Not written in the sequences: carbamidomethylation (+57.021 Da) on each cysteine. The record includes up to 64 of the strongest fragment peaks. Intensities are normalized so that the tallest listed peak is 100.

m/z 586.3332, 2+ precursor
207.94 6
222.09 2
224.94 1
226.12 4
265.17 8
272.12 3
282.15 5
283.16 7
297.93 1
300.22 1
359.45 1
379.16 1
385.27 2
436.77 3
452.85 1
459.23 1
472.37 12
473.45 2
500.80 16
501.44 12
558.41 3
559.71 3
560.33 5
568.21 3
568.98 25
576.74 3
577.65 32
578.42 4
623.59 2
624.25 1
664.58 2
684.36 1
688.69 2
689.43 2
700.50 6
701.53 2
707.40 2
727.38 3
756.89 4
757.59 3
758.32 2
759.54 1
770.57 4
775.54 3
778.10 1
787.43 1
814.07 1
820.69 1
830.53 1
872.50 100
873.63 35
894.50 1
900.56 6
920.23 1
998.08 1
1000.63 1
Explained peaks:
y3 +LPR 385.27
y4 +S 472.37
y6 +W(kyn)I 775.54
y7 +P 872.50
y7++ 436.77
y8++ +K 500.80
b6 700.50
b7 +S 787.43
b8 +L 900.56
y6-H2O 757.59
b3-H2O 282.15
b3-NH3 283.16
b7-NH3 770.57
parent-H2O++ 577.65
y4 M+1 473.45
b6 M+1 701.53
y7 M+1 873.63
Top candidate: GNKPW(kyn)ISLPR
Confidence: 90%
Modifications: oxidation to kynurenine on W5
Molecular formula: C53H86N16O14
Mass error: +0.8 ppm
Intensity explained: 66%
Cleavages seen: 6 of 9
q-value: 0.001
Order taken from the database: G1-N2, W5-I6, P9-R10

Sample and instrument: The analysed material came from Homo sapiens. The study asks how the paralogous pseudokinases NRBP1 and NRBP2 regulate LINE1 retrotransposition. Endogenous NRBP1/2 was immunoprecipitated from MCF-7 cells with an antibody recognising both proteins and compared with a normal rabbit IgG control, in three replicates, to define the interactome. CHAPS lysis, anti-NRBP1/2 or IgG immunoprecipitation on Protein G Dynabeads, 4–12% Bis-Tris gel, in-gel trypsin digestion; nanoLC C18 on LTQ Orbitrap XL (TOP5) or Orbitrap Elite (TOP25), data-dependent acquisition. Sample details: strain: MCF-7; material: cells; extract: immunoprecipitate, in-gel trypsin digest. Proteins were digested with trypsin. Fragment masses are of low resolution, good to about 0.5 m/z.